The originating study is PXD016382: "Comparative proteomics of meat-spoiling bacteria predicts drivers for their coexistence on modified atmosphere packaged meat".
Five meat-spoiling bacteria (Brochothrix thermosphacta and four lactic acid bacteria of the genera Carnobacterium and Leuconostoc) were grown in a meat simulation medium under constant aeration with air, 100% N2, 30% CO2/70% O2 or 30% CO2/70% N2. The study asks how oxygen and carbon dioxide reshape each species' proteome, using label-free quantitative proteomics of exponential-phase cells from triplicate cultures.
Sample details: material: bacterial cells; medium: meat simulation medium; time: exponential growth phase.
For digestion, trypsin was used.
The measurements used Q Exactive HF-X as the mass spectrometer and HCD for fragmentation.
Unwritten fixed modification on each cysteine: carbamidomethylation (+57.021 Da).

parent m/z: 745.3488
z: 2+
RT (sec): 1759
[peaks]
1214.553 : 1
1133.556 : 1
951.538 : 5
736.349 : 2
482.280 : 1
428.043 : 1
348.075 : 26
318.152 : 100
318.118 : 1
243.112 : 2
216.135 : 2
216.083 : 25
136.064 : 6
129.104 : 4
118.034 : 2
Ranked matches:
#1 QFGSGNSGTTNTYR [60%]
#2 another sequence or form [40%]
Neutral mass: 1488.683 Da
Fragment annotation: 1214.553 y12